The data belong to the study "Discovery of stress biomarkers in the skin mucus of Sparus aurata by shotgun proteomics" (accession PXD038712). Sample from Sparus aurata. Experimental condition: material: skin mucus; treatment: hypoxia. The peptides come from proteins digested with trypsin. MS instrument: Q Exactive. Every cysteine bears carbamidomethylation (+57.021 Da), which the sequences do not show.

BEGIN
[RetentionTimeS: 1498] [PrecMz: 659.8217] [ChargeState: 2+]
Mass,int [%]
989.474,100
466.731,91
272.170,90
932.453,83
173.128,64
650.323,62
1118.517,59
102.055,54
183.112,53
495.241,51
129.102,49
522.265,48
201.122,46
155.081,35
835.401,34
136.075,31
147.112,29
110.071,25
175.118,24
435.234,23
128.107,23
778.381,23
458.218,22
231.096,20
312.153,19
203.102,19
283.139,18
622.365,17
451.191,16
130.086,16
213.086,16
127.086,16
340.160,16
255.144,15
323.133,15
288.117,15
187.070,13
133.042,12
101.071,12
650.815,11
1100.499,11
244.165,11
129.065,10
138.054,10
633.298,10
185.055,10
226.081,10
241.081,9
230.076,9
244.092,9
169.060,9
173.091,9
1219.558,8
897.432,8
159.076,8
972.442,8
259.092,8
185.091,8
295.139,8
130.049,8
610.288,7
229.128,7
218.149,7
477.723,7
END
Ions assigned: 101.071 = imm Q, 102.055 = imm E, 127.086 = GP-CO internal, 136.075 = imm Y, 155.081 = GP internal, 159.076 = EG-CO internal, 169.060 = EG-H2O internal, 173.128 = a2, 175.118 = y1, 183.112 = b2-H2O, 187.070 = EG internal, 201.122 = b2, 203.102 = TE-CO internal, 213.086 = TE-H2O internal, 231.096 = TE internal, 255.144 = y2-NH3, 272.170 = y2, 283.139 = PGQ internal, 288.117 = TEG internal, 312.153 = b3-H2O, 340.160 = GPGQ internal, 435.234 = y3, 458.218 = y8-NH3++, 466.731 = y8++, 495.241 = y9++, 522.265 = y4, 610.288 = y11++, 633.298 = y5-NH3, 650.323 = y5, 650.815 = p-H2O++, 778.381 = y6, 835.401 = y7, 932.453 = y8, 972.442 = y9-NH3, 989.474 = y9, 1100.499 = y10-H2O, 1118.517 = y10, 1219.558 = y11
Putative peptide: VTEGPGQQSYPR - almost certain, 99%
Theoretical neutral mass: 1317.6313 Da
Mass error: -1.9 ppm
Intensity explained: 78%
Bond coverage: 11 of 11
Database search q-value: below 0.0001
Protein match: Neoverrucotoxin subunit beta-like (LOC115571486, A0A671Y9P0)
Protein positions: 549-560
Neutral mass: 1317.629 Da
Order not fixed by the main ion series: none